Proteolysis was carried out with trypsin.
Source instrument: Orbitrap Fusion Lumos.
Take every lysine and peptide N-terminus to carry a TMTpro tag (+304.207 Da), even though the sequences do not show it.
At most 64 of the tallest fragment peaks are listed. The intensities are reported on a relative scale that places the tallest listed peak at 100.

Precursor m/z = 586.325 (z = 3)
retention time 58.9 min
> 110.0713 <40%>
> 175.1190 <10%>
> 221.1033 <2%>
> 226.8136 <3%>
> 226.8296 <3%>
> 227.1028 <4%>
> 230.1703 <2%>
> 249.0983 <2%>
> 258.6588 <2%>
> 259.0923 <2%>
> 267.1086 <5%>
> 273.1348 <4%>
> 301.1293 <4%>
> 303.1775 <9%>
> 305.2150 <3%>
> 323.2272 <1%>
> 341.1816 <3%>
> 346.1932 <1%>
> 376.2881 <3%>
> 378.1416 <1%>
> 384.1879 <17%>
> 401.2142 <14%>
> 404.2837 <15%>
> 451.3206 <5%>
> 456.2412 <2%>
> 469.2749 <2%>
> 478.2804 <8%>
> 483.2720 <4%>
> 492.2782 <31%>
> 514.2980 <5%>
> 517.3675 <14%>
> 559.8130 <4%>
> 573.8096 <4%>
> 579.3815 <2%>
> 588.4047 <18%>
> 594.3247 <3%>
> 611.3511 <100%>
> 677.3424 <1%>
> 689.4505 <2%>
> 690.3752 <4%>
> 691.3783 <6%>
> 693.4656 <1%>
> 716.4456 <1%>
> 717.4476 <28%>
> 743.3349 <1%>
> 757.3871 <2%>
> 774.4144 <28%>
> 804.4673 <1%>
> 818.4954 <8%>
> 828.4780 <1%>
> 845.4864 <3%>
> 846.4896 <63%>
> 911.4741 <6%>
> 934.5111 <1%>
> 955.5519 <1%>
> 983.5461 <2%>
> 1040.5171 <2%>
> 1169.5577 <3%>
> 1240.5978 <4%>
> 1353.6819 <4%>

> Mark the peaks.
175.1190 is y1 +R, 401.2142 is y3 +PE, 514.2980 is y4 +L, 611.3511 is y5 +P, 774.4144 is y6 +Y, 911.4741 is y7 +H, 456.2412 is y7++, 1040.5171 is y8 +E, 1169.5577 is y9 +E, 1240.5978 is y10 +A, 1353.6819 is y11 +L, 677.3424 is y11++, 404.2837 is b1 +V, 517.3675 is b2 +L, 588.4047 is b3 +A, 717.4476 is b4 +E, 846.4896 is b5 +E, 983.5461 is b6 +H, 492.2782 is b6++, 573.8096 is b7++ +Y, 384.1879 is y3-NH3, 594.3247 is y5-NH3, 757.3871 is y6-NH3, 828.4780 is b5-H2O, 483.2720 is b6-H2O++, 376.2881 is a1, 689.4505 is a4, 818.4954 is a5, 955.5519 is a6, 227.1028 is int. PE, 249.0983 is int. EH-H2O, 259.0923 is int. EE, 267.1086 is int. EH, 273.1348 is int. HY-CO, 301.1293 is int. HY, 110.0713 is immonium H, 305.2150 is tag ion

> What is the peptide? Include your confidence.
VLAEEHYPLPER
Estimated confidence: very strong
Not ruled out: none in contention

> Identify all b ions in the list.
b1, b2, b3, b4, b5, b6 and b7.

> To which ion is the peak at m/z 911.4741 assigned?
The peak at m/z 911.4741 is y7: the last 7 residues (HYPLPER), charge 1+.

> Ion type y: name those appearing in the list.
y1, y3, y4, y5, y6, y7, y8, y9, y10 and y11.

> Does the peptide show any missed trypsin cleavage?
Zero.